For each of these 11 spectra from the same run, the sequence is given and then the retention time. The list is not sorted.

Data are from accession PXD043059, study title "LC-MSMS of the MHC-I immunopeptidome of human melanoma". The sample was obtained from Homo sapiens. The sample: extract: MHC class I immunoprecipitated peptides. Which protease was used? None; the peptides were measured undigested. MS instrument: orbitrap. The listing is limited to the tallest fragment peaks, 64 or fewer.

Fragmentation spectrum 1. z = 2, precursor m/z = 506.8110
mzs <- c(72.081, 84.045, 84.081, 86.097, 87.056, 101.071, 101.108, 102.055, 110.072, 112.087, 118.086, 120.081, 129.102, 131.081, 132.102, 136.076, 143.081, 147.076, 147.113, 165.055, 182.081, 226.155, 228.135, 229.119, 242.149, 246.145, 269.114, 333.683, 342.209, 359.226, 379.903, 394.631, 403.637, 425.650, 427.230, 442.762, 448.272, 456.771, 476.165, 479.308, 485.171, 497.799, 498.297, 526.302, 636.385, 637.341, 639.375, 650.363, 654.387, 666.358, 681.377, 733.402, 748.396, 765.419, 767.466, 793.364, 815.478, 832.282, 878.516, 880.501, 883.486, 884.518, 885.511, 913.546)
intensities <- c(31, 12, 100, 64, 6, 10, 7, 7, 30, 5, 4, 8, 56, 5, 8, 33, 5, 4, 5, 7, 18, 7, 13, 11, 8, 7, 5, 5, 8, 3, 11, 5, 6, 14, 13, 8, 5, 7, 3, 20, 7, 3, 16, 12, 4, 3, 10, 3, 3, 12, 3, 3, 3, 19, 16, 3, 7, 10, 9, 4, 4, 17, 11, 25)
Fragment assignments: 118.086 y1 +V, 246.145 y2 +Q, 359.226 y3 +L, 884.518 y8, 442.762 y8^2+, 226.155 b2 +KP, 427.230 b4 +SN, 654.387 b6 +KV, 767.466 b7 +L, 448.272 b8^2+ +Q, 228.135 y2-H2O, 229.119 y2-NH3, 636.385 b6-H2O, 878.516 b8-NH3, 101.108 a1, 497.799 p-H2O^2+, 498.297 p-NH3^2+, 526.302 int(PSNKV), 72.081 imm V, 84.045 imm Q-NH3, 84.081 imm K-NH3, 86.097 imm L/I, 87.056 imm N, 101.071 imm Q
Candidate: KPSNKVLQV
Probability correct: 99%
RT: 40.5 min

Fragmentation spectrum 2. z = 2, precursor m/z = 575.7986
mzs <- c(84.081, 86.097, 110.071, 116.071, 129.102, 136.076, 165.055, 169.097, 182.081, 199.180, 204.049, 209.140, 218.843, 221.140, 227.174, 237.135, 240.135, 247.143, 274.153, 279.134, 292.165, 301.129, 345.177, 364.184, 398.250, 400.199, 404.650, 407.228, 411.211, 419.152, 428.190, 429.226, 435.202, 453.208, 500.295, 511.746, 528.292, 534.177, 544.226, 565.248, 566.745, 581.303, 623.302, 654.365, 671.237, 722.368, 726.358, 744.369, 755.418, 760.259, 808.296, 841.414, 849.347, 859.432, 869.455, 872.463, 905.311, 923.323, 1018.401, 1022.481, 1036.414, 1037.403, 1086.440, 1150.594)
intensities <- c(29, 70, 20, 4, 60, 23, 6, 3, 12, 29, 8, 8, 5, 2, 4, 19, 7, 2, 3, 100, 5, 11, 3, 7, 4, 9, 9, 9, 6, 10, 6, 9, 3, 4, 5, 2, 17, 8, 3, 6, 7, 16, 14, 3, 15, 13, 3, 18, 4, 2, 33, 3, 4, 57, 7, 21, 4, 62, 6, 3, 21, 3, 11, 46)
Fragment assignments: 182.081 y1 +Y, 279.134 y2 +P, 407.228 y3 +K, 623.302 y5 +SE, 722.368 y6 +V, 859.432 y7 +H, 1022.481 y8 +Y, 511.746 y8^2+, 292.165 b2 +KY, 429.226 b3 +H, 528.292 b4 +V, 744.369 b6 +SE, 872.463 b7 +K, 841.414 y7-H2O, 274.153 b2-H2O, 411.211 b3-H2O, 726.358 b6-H2O, 500.295 a4, 1150.594 p, 345.177 int(SEK), 400.199 int(YHV), 453.208 int(HVSE), 84.081 imm K-NH3, 110.071 imm H, 136.076 imm Y
Candidate: KYHVSEKPY
Probability correct: 99%
RT: 29.4 min

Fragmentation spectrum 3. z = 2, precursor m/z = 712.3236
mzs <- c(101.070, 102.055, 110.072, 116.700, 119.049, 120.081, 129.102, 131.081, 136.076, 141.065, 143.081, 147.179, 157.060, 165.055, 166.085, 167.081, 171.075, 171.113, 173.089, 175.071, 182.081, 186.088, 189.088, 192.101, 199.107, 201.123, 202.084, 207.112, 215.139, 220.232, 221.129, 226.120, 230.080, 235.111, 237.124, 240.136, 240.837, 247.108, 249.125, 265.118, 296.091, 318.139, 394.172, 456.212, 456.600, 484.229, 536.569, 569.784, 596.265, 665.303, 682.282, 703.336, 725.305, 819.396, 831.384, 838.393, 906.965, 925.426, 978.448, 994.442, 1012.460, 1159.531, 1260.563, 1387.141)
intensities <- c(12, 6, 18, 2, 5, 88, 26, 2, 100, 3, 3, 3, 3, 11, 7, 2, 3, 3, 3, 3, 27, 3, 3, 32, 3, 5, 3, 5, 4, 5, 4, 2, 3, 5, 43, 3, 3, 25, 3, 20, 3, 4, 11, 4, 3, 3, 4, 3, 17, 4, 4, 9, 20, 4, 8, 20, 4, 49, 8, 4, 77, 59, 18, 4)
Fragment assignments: 182.081 y1 +Y, 596.265 y4 +REE, 725.305 y5 +E, 838.393 y6 +I, 925.426 y7 +S, 1012.460 y8 +S, 1159.531 y9 +F, 1260.563 y10 +T, 265.118 b2 +YT, 994.442 y8-H2O, 247.108 b2-H2O, 394.172 b3-H2O, 484.229 b8-NH3^2+, 237.124 a2, 157.060 int(SS-H2O), 175.071 int(SS), 201.123 int(SI), 221.129 int(TF-CO), 249.125 int(TF), 102.055 imm E, 120.081 imm F, 136.076 imm Y
Candidate: YTFSSIEREEY
Probability correct: 99%
RT: 68.6 min

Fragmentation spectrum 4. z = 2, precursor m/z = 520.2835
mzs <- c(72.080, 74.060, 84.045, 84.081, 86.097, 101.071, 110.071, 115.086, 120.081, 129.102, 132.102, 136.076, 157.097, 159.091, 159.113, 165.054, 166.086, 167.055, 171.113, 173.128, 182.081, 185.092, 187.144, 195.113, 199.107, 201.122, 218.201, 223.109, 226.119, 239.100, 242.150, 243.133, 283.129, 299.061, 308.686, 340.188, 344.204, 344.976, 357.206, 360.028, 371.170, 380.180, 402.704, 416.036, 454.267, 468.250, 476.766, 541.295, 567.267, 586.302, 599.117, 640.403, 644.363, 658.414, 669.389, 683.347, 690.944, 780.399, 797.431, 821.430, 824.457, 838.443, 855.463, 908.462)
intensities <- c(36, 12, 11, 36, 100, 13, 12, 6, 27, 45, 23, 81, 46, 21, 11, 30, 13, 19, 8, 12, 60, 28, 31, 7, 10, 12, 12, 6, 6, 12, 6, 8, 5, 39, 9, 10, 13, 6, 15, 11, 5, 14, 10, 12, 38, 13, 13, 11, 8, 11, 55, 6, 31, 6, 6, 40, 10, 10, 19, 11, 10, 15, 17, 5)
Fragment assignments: 132.102 y1 +L, 357.206 y3 +PQ, 454.267 y4 +P, 541.295 y5 +S, 669.389 y6 +K, 855.463 y7 +W, 476.766 y8^2+ +P, 185.092 b2 +SP, 371.170 b3 +W, 586.302 b5 +KS, 683.347 b6 +P, 780.399 b7 +P, 908.462 b8 +Q, 242.150 y2-H2O, 243.133 y2-NH3, 340.188 y3-NH3, 838.443 y7-NH3, 468.250 y8-NH3^2+, 157.097 a2, 84.045 imm Q-NH3, 84.081 imm K-NH3, 86.097 imm L/I, 101.071 imm Q, 159.091 imm W
Candidate: SPWKSPPQL
Probability correct: 99%
RT: 66.6 min

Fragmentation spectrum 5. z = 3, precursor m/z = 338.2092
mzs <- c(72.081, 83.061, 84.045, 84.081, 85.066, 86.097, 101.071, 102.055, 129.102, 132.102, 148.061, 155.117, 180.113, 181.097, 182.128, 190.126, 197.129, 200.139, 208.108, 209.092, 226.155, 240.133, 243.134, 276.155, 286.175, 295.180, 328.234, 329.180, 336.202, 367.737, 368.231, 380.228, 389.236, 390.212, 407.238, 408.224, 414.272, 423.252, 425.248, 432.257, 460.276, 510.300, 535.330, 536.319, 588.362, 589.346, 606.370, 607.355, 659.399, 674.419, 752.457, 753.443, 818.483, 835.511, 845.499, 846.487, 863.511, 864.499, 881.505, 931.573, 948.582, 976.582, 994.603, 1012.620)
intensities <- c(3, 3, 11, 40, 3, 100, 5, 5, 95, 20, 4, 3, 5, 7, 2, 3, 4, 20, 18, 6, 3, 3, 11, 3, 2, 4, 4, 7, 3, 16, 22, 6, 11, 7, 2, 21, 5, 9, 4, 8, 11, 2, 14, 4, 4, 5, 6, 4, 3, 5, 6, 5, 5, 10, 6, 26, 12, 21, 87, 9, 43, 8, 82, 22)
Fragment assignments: 132.102 y1 +L, 389.236 y3 +KE, 460.276 y4 +A, 588.362 y5 +K, 659.399 y6 +A, 425.248 b4, 752.457 b7 +KAK, 881.505 b8 +E, 243.134 y2-H2O, 286.175 y5-NH3^2+, 208.108 b2-H2O, 209.092 b2-NH3, 336.202 b3-H2O, 407.238 b4-H2O, 408.224 b4-NH3, 535.330 b5-H2O, 536.319 b5-NH3, 606.370 b6-H2O, 607.355 b6-NH3, 367.737 b7-H2O^2+, 368.231 b7-NH3^2+, 863.511 b8-H2O, 864.499 b8-NH3, 432.257 b8-H2O^2+, 101.071 a1, 200.139 int(KA), 226.155 int(PK), 328.234 int(KAK), 329.180 int(AKE), 84.045 imm E-H2O, 84.081 imm K-NH3, 86.097 imm L/I, 102.055 imm E
Candidate: QPKAKAKEL
Probability correct: 99%
RT: 16.2 min

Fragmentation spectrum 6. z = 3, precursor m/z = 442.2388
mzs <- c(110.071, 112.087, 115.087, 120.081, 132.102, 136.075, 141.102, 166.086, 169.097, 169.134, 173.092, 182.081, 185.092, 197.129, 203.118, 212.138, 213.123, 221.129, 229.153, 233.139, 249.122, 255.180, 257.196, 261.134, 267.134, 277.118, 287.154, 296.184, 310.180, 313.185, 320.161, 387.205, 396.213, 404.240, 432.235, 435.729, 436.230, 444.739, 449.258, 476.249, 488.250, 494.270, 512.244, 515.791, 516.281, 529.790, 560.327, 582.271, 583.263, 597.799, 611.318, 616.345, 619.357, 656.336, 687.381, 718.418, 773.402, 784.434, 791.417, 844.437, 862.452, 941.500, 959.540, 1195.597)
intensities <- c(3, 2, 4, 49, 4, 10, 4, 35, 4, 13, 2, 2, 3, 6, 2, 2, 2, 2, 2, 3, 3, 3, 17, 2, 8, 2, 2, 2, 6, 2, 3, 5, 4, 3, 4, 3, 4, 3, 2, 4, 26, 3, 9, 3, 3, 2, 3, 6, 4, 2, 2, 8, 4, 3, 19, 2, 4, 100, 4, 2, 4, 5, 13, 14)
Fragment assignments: 166.086 y1 +F, 267.134 y2 +T, 432.235 b3 +RQF, 560.327 b4 +K, 791.417 b7 +SGS, 396.213 b7^2+, 444.739 b8^2+ +P, 494.270 b9^2+ +V, 529.790 b10^2+ +A, 249.122 y2-H2O, 320.161 y3-H2O, 516.281 y5-H2O, 773.402 b7-H2O, 387.205 b7-H2O^2+, 435.729 b8-H2O^2+, 404.240 a3, 436.230 p-H2O^3+, 112.087 imm R-NH3, 120.081 imm F
Candidate: RQFKSGSPVATF
Probability correct: 99%
RT: 52.7 min

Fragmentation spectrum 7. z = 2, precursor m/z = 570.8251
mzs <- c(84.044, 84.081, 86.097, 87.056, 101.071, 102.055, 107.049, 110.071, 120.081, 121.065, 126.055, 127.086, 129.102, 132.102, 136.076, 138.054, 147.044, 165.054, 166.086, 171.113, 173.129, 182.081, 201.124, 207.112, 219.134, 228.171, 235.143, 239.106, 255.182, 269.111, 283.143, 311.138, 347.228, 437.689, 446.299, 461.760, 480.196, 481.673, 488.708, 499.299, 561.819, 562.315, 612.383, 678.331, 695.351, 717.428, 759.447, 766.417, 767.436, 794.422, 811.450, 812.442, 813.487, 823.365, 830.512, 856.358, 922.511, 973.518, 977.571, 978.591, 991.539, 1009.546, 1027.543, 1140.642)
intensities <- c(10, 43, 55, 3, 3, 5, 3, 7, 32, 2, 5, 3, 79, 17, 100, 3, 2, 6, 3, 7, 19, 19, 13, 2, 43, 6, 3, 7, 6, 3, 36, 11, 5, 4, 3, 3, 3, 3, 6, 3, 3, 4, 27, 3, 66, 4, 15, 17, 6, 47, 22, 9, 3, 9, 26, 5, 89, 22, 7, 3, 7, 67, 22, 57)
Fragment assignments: 132.102 y1 +L, 219.134 y2 +S, 347.228 y3 +K, 446.299 y4 +V, 717.428 y6 +RD, 830.512 y7 +I, 977.571 y8 +F, 311.138 b2 +YF, 695.351 b5 +IRD, 794.422 b6 +V, 922.511 b7 +K, 461.760 b7^2+, 1009.546 b8 +S, 201.124 y2-H2O, 813.487 y7-NH3, 678.331 b5-NH3, 991.539 b8-H2O, 283.143 a2, 561.819 p-H2O^2+, 562.315 p-NH3^2+, 1140.642 p, 228.171 int(VK), 499.299 int(RDVK), 84.081 imm K-NH3, 86.097 imm L/I, 120.081 imm F, 136.076 imm Y
Candidate: YFIRDVKSL
Probability correct: 99%
RT: 64.8 min

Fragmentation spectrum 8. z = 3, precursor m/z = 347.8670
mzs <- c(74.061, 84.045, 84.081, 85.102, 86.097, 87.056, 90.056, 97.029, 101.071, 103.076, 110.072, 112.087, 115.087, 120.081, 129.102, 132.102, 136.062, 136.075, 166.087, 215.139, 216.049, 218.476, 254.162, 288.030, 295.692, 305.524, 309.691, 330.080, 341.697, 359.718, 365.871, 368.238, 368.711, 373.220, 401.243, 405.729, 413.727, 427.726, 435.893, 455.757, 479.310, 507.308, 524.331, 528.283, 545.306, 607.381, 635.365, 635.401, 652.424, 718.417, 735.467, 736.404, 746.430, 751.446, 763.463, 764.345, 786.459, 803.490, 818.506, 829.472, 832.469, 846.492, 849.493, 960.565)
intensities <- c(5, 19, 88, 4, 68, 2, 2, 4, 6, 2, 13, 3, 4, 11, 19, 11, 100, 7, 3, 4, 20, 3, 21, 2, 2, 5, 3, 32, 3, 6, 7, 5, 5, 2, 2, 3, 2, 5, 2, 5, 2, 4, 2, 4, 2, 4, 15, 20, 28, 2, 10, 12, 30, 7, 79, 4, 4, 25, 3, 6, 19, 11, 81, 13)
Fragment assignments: 132.102 y1 +L, 479.310 b4, 635.401 b6 +GV, 763.463 b7 +Q, 455.757 b8^2+ +M[+15.9949], 215.139 y2-CH4SO, 849.493 y8-CH4SO, 309.691 b6-NH3^2+, 746.430 b7-NH3, 846.492 b8-CH4SO, 735.467 a7, 507.308 int(PRPGV), 635.365 int(PRPGVQ), 84.045 imm Q-NH3, 84.081 imm K-NH3, 86.097 imm L/I, 101.071 imm Q, 112.087 imm R-NH3
Candidate: KPRPGVQM[+15.9949]L
Probability correct: 90%
RT: 34.3 min

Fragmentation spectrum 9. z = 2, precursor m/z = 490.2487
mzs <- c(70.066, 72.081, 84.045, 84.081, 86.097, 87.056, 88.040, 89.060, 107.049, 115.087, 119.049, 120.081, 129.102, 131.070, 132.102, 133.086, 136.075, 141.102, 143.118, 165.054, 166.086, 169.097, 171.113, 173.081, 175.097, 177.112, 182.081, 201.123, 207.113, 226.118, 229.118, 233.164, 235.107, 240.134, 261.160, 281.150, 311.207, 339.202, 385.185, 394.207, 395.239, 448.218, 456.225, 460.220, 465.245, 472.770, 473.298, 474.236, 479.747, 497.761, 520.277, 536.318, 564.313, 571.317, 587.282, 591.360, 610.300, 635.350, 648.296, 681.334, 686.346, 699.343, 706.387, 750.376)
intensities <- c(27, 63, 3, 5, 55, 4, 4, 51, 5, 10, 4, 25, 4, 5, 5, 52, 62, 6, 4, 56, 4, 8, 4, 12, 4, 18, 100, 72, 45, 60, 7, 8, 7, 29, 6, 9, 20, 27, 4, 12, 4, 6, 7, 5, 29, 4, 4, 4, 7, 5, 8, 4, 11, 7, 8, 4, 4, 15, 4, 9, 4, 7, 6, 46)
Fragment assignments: 182.081 y1 +Y, 281.150 y2 +V, 520.277 y5 +PAA, 235.107 b2 +SF, 460.220 b4 +PQ, 699.343 b7 +PAA, 610.300 b6-H2O, 681.334 b7-H2O, 207.113 a2, 240.134 int(PAA), 339.202 int(PAAV), 394.207 int(PQPA), 465.245 int(PQPAA), 564.313 int(PQPAAV), 70.066 imm P, 72.081 imm V, 84.045 imm Q-NH3, 120.081 imm F, 136.075 imm Y
Candidate: SFPQPAAVY
Probability correct: 99%
RT: 76.6 min

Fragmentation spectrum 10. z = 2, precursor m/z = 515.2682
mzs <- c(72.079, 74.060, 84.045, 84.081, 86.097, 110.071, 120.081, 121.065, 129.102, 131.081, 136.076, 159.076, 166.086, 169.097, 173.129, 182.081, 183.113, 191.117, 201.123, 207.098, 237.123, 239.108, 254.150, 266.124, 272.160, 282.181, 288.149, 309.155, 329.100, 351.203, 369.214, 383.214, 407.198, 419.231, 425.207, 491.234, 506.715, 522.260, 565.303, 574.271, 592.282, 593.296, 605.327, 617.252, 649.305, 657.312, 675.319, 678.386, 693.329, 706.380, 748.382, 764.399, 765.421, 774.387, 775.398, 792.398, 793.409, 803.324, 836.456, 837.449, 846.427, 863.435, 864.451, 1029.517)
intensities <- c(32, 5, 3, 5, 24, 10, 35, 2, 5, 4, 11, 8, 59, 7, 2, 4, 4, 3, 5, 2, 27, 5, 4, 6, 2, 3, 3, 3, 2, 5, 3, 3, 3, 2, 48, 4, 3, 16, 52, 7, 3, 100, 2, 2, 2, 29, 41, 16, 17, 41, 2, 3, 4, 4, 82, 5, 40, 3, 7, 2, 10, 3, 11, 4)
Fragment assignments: 166.086 y1 +F, 237.123 y2 +A, 605.327 y6, 288.149 b2 +RM, 425.207 b3 +H, 522.260 b4 +P, 593.296 b5 +A, 706.380 b6 +L, 793.409 b7 +S, 864.451 b8 +A, 419.231 y4-H2O, 407.198 b3-H2O, 775.398 b7-H2O, 565.303 a5, 678.386 a6, 765.421 a7, 836.456 a8, 131.081 int(SA-CO), 159.076 int(SA), 169.097 int(PA), 173.129 int(LS-CO), 183.113 int(LS-H2O), 201.123 int(LS), 254.150 int(ALS-H2O), 272.160 int(ALS), 282.181 int(PAL), 369.214 int(PALS), 86.097 imm L/I, 110.071 imm H, 120.081 imm F
Candidate: RMHPALSAF
Probability correct: 99%
RT: 57.5 min

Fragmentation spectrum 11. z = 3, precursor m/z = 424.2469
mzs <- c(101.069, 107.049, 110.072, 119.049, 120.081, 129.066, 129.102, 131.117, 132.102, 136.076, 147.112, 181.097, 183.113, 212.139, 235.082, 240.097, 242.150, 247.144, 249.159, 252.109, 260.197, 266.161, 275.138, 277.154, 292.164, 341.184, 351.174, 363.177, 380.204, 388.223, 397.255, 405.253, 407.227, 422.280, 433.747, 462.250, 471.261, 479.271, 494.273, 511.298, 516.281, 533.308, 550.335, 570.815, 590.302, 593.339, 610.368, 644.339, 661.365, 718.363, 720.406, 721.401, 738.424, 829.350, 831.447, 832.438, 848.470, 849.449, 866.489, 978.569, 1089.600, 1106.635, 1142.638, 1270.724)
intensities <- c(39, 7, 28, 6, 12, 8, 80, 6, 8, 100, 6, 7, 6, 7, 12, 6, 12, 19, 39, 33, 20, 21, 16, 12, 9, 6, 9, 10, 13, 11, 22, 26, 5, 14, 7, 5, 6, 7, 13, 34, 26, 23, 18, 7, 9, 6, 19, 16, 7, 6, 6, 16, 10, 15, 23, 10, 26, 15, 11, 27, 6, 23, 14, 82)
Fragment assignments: 132.102 y1 +L, 260.197 y2 +K, 397.255 y3 +H, 511.298 y4 +N, 610.368 y5 +V, 738.424 y6 +Q, 866.489 y7 +Q, 433.747 y7^2+, 1142.638 y9 +YL, 292.164 b2 +KY, 405.253 b3 +L, 533.308 b4 +Q, 661.365 b5 +Q, 494.273 y4-NH3, 593.339 y5-NH3, 721.401 y6-NH3, 849.449 y7-NH3, 275.138 b2-NH3, 388.223 b3-NH3, 516.281 b4-NH3, 644.339 b5-NH3, 1270.724 p, 242.150 int(LQ), 249.159 int(YL-CO), 252.109 int(NH), 266.161 int(HK), 277.154 int(YL), 351.174 int(VNH), 380.204 int(NHK), 479.271 int(VNHK), 110.072 imm H, 136.076 imm Y
Candidate: KYLQQVNHKL
Probability correct: 99%
RT: 36.8 min